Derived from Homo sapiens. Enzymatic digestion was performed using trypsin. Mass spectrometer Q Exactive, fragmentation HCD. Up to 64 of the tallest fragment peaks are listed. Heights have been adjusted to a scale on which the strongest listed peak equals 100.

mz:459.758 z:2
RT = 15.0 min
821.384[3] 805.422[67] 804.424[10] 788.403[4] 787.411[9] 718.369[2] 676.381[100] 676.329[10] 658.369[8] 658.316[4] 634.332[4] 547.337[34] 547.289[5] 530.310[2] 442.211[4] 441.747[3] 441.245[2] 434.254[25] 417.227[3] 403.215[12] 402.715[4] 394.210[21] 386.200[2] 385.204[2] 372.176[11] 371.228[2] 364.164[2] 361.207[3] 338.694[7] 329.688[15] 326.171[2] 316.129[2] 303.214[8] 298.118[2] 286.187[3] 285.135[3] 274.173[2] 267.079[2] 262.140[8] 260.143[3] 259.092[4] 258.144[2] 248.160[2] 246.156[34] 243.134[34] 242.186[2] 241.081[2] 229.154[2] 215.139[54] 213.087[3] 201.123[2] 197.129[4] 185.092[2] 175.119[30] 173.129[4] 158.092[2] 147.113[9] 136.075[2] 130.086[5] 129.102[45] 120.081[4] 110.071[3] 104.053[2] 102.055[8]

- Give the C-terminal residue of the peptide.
  R, arginine.

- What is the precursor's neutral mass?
  Using (m/z − 1.00728) × 2, the mass is 917.501 Da.

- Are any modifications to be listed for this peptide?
  No modification to report.

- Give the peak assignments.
  175.119 (y_1 +R), 303.214 (y_2 +K), 434.254 (y_3 +M), 547.337 (y_4 +I), 274.173 (y_4 2+), 676.381 (y_5 +E), 338.694 (y_5 2+), 805.422 (y_6 +E), 403.215 (y_6 2+), 243.134 (b_2 +LE), 372.176 (b_3 +E), 158.092 (y_1-NH3), 286.187 (y_2-NH3), 417.227 (y_3-NH3), 530.310 (y_4-NH3), 658.369 (y_5-H2O), 329.688 (y_5-H2O 2+), 787.411 (y_6-H2O), 788.403 (y_6-NH3), 394.210 (y_6-H2O 2+), 215.139 (a_2), 241.081 (int(EE-H2O)), 259.092 (int(EE)), 260.143 (int(MK)), 102.055 (imm E), 104.053 (imm M)

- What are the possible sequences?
  LEEIMKR (confidence 95%)

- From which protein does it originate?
  MAP7 domain-containing protein 1 (MAP7D1, Q3KQU3), residues 712 to 718 (not unique: other genes encoding it, 2).

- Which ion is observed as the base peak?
  Identity of m/z 676.381: y_5 - the last 5 residues (EIMKR), charge 1+.

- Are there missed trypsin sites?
  Cleavage did not occur after K6; the total is 1.